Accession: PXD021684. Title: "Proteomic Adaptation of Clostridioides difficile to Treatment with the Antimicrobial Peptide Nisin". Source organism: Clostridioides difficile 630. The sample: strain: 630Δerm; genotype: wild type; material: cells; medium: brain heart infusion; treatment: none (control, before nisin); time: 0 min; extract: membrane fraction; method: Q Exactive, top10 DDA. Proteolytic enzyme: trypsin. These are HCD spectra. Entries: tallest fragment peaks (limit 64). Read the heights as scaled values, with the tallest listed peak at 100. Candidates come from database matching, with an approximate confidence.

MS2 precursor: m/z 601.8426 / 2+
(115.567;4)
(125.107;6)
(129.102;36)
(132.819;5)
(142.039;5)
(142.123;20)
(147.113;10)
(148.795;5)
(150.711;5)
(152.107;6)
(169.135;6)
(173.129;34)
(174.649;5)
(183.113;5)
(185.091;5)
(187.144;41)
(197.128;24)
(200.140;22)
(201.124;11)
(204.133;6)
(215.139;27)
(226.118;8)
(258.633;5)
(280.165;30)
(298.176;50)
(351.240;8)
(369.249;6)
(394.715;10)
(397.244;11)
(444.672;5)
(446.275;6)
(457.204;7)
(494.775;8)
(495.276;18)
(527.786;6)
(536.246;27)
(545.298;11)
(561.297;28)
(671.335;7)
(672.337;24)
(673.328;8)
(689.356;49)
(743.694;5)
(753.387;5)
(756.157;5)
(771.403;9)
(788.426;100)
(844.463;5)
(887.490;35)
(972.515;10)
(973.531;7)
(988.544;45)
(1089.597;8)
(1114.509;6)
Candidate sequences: {"LTTVVQDNKGK": 0.99}
PTMs: none
Elemental formula: C51H91N15O18
Share of listed intensity explained: 69%
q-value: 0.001
Source protein: Magnesium-transporting ATPase, P-type 1 (mgtA, Q180M0)
Species: Clostridioides difficile
Order not shown by the fragments: N8-K9
Peak assignments:
(115.567;4) [unassigned]
(125.107;6) [unassigned]
(129.102;36) [y1-H2O]
(132.819;5) [unassigned]
(142.039;5) [unassigned]
(142.123;20) [unassigned]
(147.113;10) [y1]
(148.795;5) [unassigned]
(150.711;5) [unassigned]
(152.107;6) [unassigned]
(169.135;6) [unassigned]
(173.129;34) [internal-TV-CO]
(174.649;5) [unassigned]
(183.113;5) [internal-TV-H2O]
(185.091;5) [unassigned]
(187.144;41) [a2]
(197.128;24) [b2-H2O]
(200.140;22) [unassigned]
(201.124;11) [internal-TV]
(204.133;6) [y2]
(215.139;27) [b2]
(226.118;8) [unassigned]
(258.633;5) [unassigned]
(280.165;30) [unassigned]
(298.176;50) [b3-H2O]
(351.240;8) [unassigned]
(369.249;6) [unassigned]
(394.715;10) [y7^2]
(397.244;11) [b4-H2O]
(444.672;5) [unassigned]
(446.275;6) [y4]
(457.204;7) [internal-VQDN]
(494.775;8) [y9^2]
(495.276;18) [unassigned]
(527.786;6) [unassigned]
(536.246;27) [unassigned]
(545.298;11) [y10^2]
(561.297;28) [y5]
(671.335;7) [unassigned]
(672.337;24) [y6-NH3]
(673.328;8) [unassigned]
(689.356;49) [y6]
(743.694;5) [unassigned]
(753.387;5) [unassigned]
(756.157;5) [unassigned]
(771.403;9) [y7-NH3]
(788.426;100) [y7]
(844.463;5) [unassigned]
(887.490;35) [y8]
(972.515;10) [unassigned]
(973.531;7) [unassigned]
(988.544;45) [y9]
(1089.597;8) [y10]
(1114.509;6) [unassigned]